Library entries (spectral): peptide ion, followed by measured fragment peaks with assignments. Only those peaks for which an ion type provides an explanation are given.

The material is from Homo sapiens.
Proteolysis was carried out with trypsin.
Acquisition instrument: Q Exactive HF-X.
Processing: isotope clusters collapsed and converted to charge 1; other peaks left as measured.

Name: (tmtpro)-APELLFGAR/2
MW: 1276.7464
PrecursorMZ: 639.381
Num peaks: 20
112.087 14 immonium R-NH3
120.081 63 immonium F
158.093 30 y(1)-NH3
175.119 100 y(1)
286.152 14 y(3)-NH3
303.178 14 y(3)
305.214 85 tag ion
340.187 49 internal-PEL
348.257 32 a(1)
376.252 69 b(1)
433.219 11 y(4)-NH3
450.247 12 y(4)
453.271 21 internal-PELL
602.349 31 b(3)
676.414 47 y(6)
715.431 45 b(4)
787.448 13 y(7)-H2O
828.519 18 b(5)
902.510 64 y(8)
1277.755 100 prec
ID confidence: firm, 99%

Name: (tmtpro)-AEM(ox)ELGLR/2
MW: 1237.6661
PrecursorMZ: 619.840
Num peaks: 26
112.087 11 immonium R-NH3
158.093 34 y(1)-NH3
175.119 100 y(1)
271.176 15 y(2)-NH3
288.203 8 y(2)
305.214 8 tag ion
328.198 25 y(3)-NH3
345.224 14 y(3)
348.256 8 a(1)
376.251 28 b(1)
441.282 17 y(4)-NH3
458.309 87 y(4)
477.300 21 a(2)
505.296 22 b(2)
569.340 6 y(5)-H2O
587.352 20 y(5)
652.331 7 b(3)
670.388 54 y(6)-CH4SO
717.374 50 b(4)-CH4SO
781.372 16 b(4)
799.432 11 y(7)-CH4SO
830.458 15 b(5)-CH4SO
887.481 41 b(6)-CH4SO
951.478 11 b(6)
1046.547 37 b(7)-H2O
1238.673 29 prec
ID confidence: firm, 99%